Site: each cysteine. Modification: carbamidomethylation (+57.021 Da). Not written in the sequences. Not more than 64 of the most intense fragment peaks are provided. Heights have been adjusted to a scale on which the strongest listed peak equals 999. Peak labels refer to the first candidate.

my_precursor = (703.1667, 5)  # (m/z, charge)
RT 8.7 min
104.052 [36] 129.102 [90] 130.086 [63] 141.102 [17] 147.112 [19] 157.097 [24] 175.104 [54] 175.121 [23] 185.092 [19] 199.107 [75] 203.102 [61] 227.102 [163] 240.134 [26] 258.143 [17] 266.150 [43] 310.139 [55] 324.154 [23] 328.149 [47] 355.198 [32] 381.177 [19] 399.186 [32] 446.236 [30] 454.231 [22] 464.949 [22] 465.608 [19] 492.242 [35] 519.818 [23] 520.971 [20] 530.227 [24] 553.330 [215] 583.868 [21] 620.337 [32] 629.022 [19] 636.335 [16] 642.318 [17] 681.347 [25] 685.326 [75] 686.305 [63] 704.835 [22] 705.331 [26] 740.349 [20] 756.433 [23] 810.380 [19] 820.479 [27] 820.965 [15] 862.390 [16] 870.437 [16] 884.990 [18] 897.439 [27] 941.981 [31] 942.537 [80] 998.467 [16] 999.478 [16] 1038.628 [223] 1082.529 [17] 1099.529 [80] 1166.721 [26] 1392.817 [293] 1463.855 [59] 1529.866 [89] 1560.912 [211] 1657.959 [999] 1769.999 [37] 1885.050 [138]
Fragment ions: 147.112 is y1+ +K; 1038.628 is y9+; 519.818 is y9++; 1166.721 is y10+ +K; 583.868 is y10++; 1392.817 is y12+ +PE; 464.949 is y12+++; 1463.855 is y13+ +A; 1560.912 is y14+ +P; 520.971 is y14+++; 1657.959 is y15+ +P; 553.330 is y15+++; 942.537 is y17++ +PE; 203.102 is b2+ +TT; 998.467 is b9+; 1099.529 is b10+ +T; 129.102 is y1-H2O+; 130.086 is y1-NH3+; 258.143 is y2-H2O+; 820.479 is y15-H2O++; 820.965 is y15-NH3++; 1769.999 is y16-NH3+; 884.990 is y16-H2O++; 185.092 is b2-H2O+; 704.835 is b13-H2O++; 705.331 is b13-NH3++; 740.349 is b14-H2O++; 175.104 is a2+; 199.107 is TP internal; 227.102 is PE internal; 266.150 is PPA internal; 310.139 is TPE-H2O internal; 324.154 is PPE internal; 328.149 is TPE internal; 355.198 is EKP internal; 399.186 is PETA internal; 492.242 is PEPPA internal; 530.227 is PETAM internal; 620.337 is PPAPEK internal; 104.052 is imm. M; 999.478 is b9+ isotope
Call: TTSEKPPEQTPETAMPEPPAPEKPSLLRPVEK
Certainty: probable
Mods: none; Elemental formula: C154H251N39O52S; Calculated mass: 3510.7916 Da; Mass error: +1.6 ppm; Intensity explained: 81%; Cleavages seen: 11 of 31; Precursor neutral mass: 3510.797 Da; Stretches of unproven order: S3-Q9, P11-M15, P16-E17, P21-E22, P24-E31

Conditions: Sample details: material: cells. Digest: trypsin. Tandem mass spectra were obtained on Orbitrap Fusion Lumos.